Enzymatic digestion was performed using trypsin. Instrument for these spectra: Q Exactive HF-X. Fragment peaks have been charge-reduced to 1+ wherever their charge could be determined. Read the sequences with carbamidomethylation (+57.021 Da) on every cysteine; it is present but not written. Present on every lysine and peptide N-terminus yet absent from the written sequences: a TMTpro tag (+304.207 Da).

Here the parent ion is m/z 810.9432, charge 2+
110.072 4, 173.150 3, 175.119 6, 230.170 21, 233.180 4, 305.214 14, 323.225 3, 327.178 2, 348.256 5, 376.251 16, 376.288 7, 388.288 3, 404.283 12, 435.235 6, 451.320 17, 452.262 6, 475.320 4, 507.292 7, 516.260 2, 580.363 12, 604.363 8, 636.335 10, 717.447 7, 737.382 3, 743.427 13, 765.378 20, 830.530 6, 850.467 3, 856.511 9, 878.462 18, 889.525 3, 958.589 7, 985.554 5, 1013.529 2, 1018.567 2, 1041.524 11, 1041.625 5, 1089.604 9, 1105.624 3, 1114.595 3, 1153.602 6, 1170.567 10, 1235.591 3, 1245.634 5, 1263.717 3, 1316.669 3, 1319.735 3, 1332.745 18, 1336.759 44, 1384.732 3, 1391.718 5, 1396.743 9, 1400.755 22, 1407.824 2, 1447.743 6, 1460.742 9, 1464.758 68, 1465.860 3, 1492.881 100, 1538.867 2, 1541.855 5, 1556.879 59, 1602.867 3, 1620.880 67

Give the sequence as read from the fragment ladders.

The precursor ion at m/z 810.9432 carries charge 2+, so its neutral mass is 1619.872 Da.

y series from the C-terminal end, starting value H2O + H+ (19.018):
y1 451.320: +432.302 = K(+304.21)
y2 580.363: +129.043 = E
y3 743.427: +163.064 = Y
y4 856.511: +113.084 = L/I
y5 985.554: +129.043 = E
y6 1114.595: +129.041 = E
y7 1245.634: +131.039 = M
From: last y ion; to: whole peptide (MH+); difference: 375.25 = A with the terminal +304.21

b ladder, starting at 1.007 for a proton, read from the N-terminus:
b1 376.251: +375.244 = A with the terminal +304.21
b2 507.292: +131.041 = M
b3 636.335: +129.043 = E
b4 765.378: +129.043 = E
b5 878.462: +113.084 = L/I
b6 1041.524: +163.062 = Y
b7 1170.567: +129.043 = E
(MH+ - H2O) less the final b ion: 432.30 = K(+304.21)

The peptide matched here is AMEELYEK; its mass is calculated as 1619.873 Da. The ladders do not distinguish L from I.

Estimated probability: 0.99
Peak assignments: 305.214 (whole tag) | 348.256 (a1) | 376.251 (b1) | 451.320 (y1) | 507.292 (b2) | 580.363 (y2) | 636.335 (b3) | 737.382 (a4) | 743.427 (y3) | 765.378 (b4) | 850.467 (a5) | 856.511 (y4) | 878.462 (b5) | 985.554 (y5) | 1013.529 (a6) | 1041.524 (b6) | 1114.595 (y6) | 1170.567 (b7) | 1245.634 (y7) | 1620.880 (precursor)